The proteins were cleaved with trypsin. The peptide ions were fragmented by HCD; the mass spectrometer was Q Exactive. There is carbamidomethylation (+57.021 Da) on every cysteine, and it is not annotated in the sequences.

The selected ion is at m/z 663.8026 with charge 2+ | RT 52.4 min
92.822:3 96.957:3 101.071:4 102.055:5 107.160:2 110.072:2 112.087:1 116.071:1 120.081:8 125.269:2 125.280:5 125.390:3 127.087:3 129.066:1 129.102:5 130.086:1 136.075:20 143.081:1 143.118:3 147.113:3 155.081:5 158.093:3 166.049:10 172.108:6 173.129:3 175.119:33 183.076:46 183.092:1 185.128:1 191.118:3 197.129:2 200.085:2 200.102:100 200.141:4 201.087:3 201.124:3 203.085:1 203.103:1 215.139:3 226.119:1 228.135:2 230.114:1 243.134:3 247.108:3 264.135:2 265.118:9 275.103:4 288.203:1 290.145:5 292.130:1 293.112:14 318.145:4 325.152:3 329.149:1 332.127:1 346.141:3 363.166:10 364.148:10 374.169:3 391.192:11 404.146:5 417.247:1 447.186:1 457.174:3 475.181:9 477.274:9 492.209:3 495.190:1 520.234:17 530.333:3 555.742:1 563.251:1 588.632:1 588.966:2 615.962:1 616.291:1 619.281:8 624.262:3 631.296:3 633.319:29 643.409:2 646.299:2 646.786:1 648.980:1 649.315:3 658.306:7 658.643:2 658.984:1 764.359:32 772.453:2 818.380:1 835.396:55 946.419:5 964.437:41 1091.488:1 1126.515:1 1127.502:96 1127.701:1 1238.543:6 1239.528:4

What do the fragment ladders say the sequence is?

The precursor m/z of 663.8026 at charge 2+ translates to a neutral mass of 1325.591 Da.

The y-ion series, read from the C-terminus, with a start of 19.018 (water plus a proton):
y1 175.119: +156.101 = R
y2 290.145: +115.026 = tentatively D
y3 391.192: +101.047 = T
y4 520.234: +129.042 = E
y5 633.319: +113.085 = L/I
y6 764.359: +131.040 = M
y7 835.396: +71.037 = A
y8 964.437: +129.041 = E
y9 1127.502: +163.065 = Y
Beyond the last y ion, up to the whole peptide (MH+): 199.10 = tentatively A + Q, order unknown

b series read N-terminus first; origin at a proton (1.007):
b2 200.102: +199.095 = tentatively A + Q, order unknown
b3 363.166: +163.064 = Y
b4 492.209: +129.043 = E

Together the steps give <199.095>YEAMLET<115.026>R, with each open stretch written as its mass. Leu and Ile weigh the same, so both are written L.

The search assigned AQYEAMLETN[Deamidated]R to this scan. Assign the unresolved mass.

199.095 = AQ (calculated 199.096)
115.026 = N[Deamidated] (calculated 115.027)
Calculated mass 1325.592 Da; observed 1325.591 Da.

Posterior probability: 99%
Fragment annotation:
* 175.12 = y1
* 290.15 = y2
* 391.19 = y3
* 520.23 = y4
* 633.32 = y5
* 764.36 = y6
* 835.40 = y7
* 964.44 = y8
* 1127.50 = y9
* 200.10 = b2
* 363.17 = b3
* 492.21 = b4
* 158.09 = y1-17
* 374.17 = y3-17
* 616.29 = y5-17
* 946.42 = y8-18
* 555.74 = y9-17(2+)
* 1238.54 = y10-17
* 619.28 = y10-18(2+)
* 183.08 = b2-17
* 346.14 = b3-17
* 475.18 = b4-17
* 172.11 = a2
* 201.09 = int. EA
* 203.09 = int. AM
* 215.14 = int. LE-28
* 243.13 = int. LE
* 264.14 = int. QY-28
* 265.12 = int. YE-28
* 275.10 = int. YE-18
* 292.13 = int. QY
* 293.11 = int. YE
* 332.13 = int. EAM
* 364.15 = int. YEA
* 495.19 = int. YEAM
* 101.07 = imm. Q
* 102.06 = imm. E
* 112.09 = imm. R-17
* 136.08 = imm. Y